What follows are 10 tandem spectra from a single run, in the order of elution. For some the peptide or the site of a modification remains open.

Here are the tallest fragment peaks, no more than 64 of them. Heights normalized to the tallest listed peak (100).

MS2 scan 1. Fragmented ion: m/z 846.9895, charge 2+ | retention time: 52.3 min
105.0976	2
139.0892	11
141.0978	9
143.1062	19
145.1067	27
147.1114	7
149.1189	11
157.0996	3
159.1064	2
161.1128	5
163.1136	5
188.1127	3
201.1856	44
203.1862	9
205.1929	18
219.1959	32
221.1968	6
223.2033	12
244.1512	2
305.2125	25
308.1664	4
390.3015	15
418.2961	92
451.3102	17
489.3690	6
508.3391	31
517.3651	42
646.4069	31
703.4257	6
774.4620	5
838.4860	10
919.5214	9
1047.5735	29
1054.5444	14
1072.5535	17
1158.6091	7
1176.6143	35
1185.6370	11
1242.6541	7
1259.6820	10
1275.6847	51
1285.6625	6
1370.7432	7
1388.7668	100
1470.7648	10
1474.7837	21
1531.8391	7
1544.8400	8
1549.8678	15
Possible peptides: {"[iTRAQ8plex]-LVEGAN[Ammonia-loss]GGSIGK[iTRAQ8plex]": 0.70}
Peak identities: [(418.30, "b1"), (1275.68, "y11"), (517.37, "b2"), (1176.61, "y10"), (508.34, "y2"), (646.41, "b3"), (1047.57, "y9"), (305.21, "intact tag"), (1072.55, "b9"), (390.30, "a1"), (1054.54, "b9-H2O"), (1185.64, "b10"), (838.49, "prec-NH3^2+"), (919.52, "y7"), (1242.65, "b11"), (1158.61, "y10-H2O"), (703.43, "b4"), (489.37, "a2"), (774.46, "b5")]

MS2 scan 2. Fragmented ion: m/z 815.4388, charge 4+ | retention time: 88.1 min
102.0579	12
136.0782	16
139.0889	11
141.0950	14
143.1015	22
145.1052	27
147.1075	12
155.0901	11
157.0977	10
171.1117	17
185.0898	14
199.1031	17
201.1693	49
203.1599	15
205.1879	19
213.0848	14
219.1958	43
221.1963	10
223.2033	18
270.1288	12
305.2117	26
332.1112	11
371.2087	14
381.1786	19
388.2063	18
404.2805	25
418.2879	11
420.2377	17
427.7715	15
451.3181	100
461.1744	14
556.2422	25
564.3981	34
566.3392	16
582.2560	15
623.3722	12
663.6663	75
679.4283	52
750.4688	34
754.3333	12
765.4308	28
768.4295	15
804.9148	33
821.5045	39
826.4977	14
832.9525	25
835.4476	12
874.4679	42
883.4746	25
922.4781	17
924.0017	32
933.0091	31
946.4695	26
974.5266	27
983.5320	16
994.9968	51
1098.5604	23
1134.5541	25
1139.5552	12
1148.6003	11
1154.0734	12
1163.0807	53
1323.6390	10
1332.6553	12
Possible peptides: {"[iTRAQ8plex]-VHTVLISTQHDETVTN[Deamidated]DQ[Deamidated]IAADLK[iTRAQ8plex]": 0.75, "[iTRAQ8plex]-VHTVLISTQHDETVTN[Deamidated]DQIAADLK[iTRAQ8plex] via the M+1 peak": 0.20}
Either deamidation, or the instrument picked a heavier isotope.
Peak identities, taking the likeliest candidate: [(451.32, "y1"), (1163.08, "b18^2+"), (679.43, "y3"), (874.47, "b13-H2O^2+"), (821.50, "y5"), (750.47, "y4"), (564.40, "y2"), (924.00, "b14-H2O^2+"), (933.01, "b14^2+"), (974.53, "b15-H2O^2+"), (305.21, "intact tag"), (883.47, "b13^2+"), (832.95, "b12^2+"), (404.28, "b1"), (1098.56, "b17^2+"), (983.53, "b15^2+"), (427.77, "b5^2+"), (768.43, "b11^2+"), (1154.07, "b18-H2O^2+"), (332.11, "internal TN[Deamidated]D")]

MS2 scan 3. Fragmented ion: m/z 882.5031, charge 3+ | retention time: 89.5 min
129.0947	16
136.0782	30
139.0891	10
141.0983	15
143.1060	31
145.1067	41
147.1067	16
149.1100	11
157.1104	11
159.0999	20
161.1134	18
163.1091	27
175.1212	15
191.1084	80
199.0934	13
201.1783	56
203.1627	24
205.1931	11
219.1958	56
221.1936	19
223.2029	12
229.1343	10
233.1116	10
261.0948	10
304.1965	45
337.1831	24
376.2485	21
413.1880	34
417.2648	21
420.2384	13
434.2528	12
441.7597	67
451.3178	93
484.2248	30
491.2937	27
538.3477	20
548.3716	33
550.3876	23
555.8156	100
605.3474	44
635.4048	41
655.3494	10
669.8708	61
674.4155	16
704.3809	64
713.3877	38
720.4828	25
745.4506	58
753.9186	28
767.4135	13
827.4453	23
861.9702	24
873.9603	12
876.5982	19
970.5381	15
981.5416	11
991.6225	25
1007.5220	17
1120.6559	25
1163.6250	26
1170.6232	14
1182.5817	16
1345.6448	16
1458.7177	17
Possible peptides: {"[iTRAQ8plex]-AINAAHVEVESVEN[Deamidated]GVGIVK[iTRAQ8plex] via the M+1 peak": 0.90}
Monoisotopic mass: 2643.4693 Da
Peak identities: [(555.82, "b8^2+"), (451.32, "y1"), (441.76, "b6^2+"), (704.38, "b11-H2O^2+"), (669.87, "b10^2+"), (745.45, "b5"), (605.35, "b9^2+"), (713.39, "b11^2+"), (753.92, "b12-H2O^2+"), (491.29, "b7^2+"), (720.48, "y4"), (1120.66, "y8"), (991.62, "y7"), (827.45, "b13^2+"), (550.39, "y2"), (376.25, "b1"), (674.42, "b4")]

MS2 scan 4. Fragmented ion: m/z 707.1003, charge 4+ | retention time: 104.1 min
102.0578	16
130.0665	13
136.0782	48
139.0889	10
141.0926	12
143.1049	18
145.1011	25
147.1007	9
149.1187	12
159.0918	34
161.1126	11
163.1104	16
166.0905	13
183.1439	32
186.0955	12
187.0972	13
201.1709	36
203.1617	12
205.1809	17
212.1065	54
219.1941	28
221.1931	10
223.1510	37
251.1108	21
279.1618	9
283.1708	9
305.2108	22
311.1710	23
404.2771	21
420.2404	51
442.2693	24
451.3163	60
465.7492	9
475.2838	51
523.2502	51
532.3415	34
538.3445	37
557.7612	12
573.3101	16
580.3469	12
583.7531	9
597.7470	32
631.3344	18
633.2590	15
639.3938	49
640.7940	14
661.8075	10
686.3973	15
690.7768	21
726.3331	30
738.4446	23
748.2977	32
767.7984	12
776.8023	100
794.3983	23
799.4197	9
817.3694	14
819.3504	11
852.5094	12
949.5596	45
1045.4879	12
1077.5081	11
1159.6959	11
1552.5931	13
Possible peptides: {"[iTRAQ8plex]-HMIEDDC[Methylthio]ADN[Deamidated]GIPLPNVTSK[iTRAQ8plex] via the M+1 peak": 0.90}
Monoisotopic mass: 2823.3703 Da
Peak identities: [(776.80, "b11^2+"), (451.32, "y1"), (475.28, "y6^2+"), (523.25, "b6^2+"), (639.39, "y3"), (949.56, "y6"), (538.34, "y2"), (597.75, "b7^2+"), (748.30, "b10^2+"), (442.27, "b1"), (311.17, "internal PNV"), (305.21, "intact tag"), (690.78, "b9^2+"), (573.31, "b2"), (686.40, "b3"), (633.26, "b8^2+"), (1552.59, "b11"), (1045.49, "b6"), (580.35, "y8^2+"), (852.51, "y5"), (767.80, "b11-H2O^2+"), (1159.70, "y8")]

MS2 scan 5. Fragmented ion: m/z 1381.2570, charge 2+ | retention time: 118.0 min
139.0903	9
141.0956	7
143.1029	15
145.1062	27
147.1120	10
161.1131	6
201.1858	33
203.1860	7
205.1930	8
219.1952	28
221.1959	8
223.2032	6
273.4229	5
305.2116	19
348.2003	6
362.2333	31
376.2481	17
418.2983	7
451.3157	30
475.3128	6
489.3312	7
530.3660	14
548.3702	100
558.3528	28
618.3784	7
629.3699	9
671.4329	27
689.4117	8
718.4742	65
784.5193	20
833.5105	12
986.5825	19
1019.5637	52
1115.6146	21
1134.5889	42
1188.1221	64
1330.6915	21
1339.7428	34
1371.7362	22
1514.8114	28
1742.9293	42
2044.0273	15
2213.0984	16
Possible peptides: {"[iTRAQ8plex]-GPVLLSDESQALLN[Deamidated]GEN[Deamidated]GLPK[iTRAQ8plex]": 0.99}
Monoisotopic mass: 2760.5007 Da
Peak identities: [(548.37, "y2"), (718.47, "y4"), (1019.56, "y7"), (1742.93, "b14"), (1134.59, "y8"), (362.23, "b1"), (451.32, "y1"), (1514.81, "b12"), (558.35, "b3"), (671.43, "b4"), (1115.61, "b8"), (1330.69, "b10"), (784.52, "b5"), (986.58, "b7"), (305.21, "intact tag"), (2044.03, "b17"), (530.37, "a3"), (833.51, "y5")]

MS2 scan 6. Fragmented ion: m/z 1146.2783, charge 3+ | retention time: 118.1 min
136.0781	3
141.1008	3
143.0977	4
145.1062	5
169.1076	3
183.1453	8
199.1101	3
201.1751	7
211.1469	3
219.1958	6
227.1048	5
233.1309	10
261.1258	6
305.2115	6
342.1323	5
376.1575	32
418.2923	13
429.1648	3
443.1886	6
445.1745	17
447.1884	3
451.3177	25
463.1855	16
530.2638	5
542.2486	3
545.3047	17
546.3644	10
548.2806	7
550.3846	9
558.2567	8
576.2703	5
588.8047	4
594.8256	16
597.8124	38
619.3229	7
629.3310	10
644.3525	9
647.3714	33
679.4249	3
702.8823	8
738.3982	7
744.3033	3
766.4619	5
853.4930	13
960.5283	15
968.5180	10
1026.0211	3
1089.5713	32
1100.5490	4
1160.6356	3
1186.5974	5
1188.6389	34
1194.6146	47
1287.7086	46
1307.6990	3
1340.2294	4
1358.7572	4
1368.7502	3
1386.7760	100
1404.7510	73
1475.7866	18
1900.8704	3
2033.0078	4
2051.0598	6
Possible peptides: unidentified

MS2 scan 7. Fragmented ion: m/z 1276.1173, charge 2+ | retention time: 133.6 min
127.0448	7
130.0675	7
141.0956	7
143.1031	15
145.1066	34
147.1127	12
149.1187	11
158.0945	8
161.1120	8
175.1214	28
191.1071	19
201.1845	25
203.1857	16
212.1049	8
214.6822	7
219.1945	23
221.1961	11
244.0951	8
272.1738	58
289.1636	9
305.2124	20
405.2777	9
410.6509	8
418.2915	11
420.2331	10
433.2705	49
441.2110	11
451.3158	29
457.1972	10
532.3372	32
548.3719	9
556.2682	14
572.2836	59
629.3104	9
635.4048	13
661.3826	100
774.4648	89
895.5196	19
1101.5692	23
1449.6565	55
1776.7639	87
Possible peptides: {"[iTRAQ8plex]-QVEIPDDFPFEIEDNPGER via the M+1 peak": 0.90}
Monoisotopic mass: 2549.2229 Da
Peak identities: [(661.38, "b3"), (774.46, "b4"), (1776.76, "y15"), (572.28, "y5"), (1449.66, "y12"), (433.27, "b1"), (532.34, "b2"), (175.12, "y1"), (1101.57, "b7"), (305.21, "intact tag"), (441.21, "y4-NH3"), (405.28, "a1"), (158.09, "y1-NH3")]

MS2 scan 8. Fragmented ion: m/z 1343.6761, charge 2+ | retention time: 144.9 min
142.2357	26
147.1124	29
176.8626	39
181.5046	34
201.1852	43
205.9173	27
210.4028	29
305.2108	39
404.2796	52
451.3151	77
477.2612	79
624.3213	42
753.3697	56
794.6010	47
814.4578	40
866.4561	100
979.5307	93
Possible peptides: {"[iTRAQ8plex]-GDFEIIFVTADEDDESFK[iTRAQ8plex] via the M+1 peak": 0.90}
Monoisotopic mass: 2684.3319 Da
Peak identities: [(866.46, "b5"), (979.53, "b6"), (477.26, "b2"), (451.32, "y1"), (753.37, "b4"), (624.32, "b3"), (814.46, "y4"), (305.21, "intact tag")]

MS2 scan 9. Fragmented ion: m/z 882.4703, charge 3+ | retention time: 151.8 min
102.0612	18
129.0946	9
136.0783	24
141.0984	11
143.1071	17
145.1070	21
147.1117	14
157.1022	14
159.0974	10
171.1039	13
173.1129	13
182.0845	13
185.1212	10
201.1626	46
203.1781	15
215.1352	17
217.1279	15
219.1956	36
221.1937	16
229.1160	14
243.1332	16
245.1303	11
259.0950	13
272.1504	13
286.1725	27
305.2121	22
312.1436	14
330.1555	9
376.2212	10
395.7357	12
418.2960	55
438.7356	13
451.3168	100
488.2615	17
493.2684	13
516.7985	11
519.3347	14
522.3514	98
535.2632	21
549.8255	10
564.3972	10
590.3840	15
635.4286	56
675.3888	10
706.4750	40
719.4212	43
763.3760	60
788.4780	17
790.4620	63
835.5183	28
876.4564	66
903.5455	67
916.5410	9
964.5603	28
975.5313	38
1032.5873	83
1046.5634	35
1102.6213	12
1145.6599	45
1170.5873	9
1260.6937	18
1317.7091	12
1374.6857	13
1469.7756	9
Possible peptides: {"[iTRAQ8plex]-ITAEALELDGC[Methylthio]TLEEALAK[iTRAQ8plex] via the M+1 peak": 0.99}
Monoisotopic mass: 2643.3961 Da
Peak identities: [(451.32, "y1"), (522.35, "y2"), (1032.59, "b7"), (903.55, "b6"), (876.46, "prec-NH3^3+"), (790.46, "b5"), (635.43, "y3"), (418.30, "b1"), (1145.66, "b8"), (719.42, "b4"), (706.48, "y4"), (964.56, "y6"), (835.52, "y5"), (305.21, "intact tag"), (1260.69, "b9"), (243.13, "internal LE"), (590.38, "b3"), (519.33, "b2"), (229.12, "internal LD"), (1317.71, "b10")]

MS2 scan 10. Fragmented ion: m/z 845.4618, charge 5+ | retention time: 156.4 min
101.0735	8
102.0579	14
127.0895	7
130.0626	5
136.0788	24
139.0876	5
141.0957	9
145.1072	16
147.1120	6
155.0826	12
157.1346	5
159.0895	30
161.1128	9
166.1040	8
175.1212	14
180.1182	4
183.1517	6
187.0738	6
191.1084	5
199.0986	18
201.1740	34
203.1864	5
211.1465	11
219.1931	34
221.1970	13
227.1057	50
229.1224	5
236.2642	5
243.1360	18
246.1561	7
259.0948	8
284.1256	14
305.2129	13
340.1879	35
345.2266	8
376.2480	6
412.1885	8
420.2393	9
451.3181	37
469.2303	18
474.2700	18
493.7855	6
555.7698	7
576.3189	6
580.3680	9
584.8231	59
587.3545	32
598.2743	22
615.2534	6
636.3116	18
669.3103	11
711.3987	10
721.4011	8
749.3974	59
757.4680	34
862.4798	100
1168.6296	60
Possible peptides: {"[iTRAQ8plex]-DESLIAELEEALN[Deamidated]GIEHK[iTRAQ8plex]PEIIPGEQGIIEVAR via the M+2 peak": 0.80, "[iTRAQ8plex]-DESLIAELEEALNGIEHK[iTRAQ8plex]PEIIPGEQGIIEVAR via the M+3 peak": 0.10}
Either deamidation, or the instrument picked a heavier isotope.
Peak identities, taking the likeliest candidate: [(862.48, "b5"), (1168.63, "y11"), (749.40, "b4"), (584.82, "y11^2+"), (340.19, "internal PEI"), (757.47, "y7"), (587.35, "y5"), (474.27, "y4"), (636.31, "b3"), (243.14, "internal EL"), (284.13, "internal PGE"), (175.12, "y1"), (305.21, "intact tag"), (155.08, "internal PG"), (211.15, "internal IP"), (420.24, "b1"), (345.23, "y3"), (259.09, "internal EE"), (721.40, "a4"), (246.16, "y2"), (187.07, "internal GE"), (183.15, "internal IP-CO"), (229.12, "y4-NH3^2+")]

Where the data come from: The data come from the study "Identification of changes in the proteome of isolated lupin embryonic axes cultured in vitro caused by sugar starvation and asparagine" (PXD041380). The study's record names Lupinus albus and Lupinus mutabilis. Axes ground in liquid nitrogen, Tris buffer extraction, TCA/acetone precipitation, FASP digestion, iTRAQ 8plex labelling, pooled, high-pH reversed-phase fractionation (25 fractions), LC-MS/MS on Q Exactive. Recorded for this sample: material: embryonic axes; time: 96 h in vitro culture; medium: Heller medium. Proteolysis: trypsin. The experiment used Q Exactive as its mass spectrometer.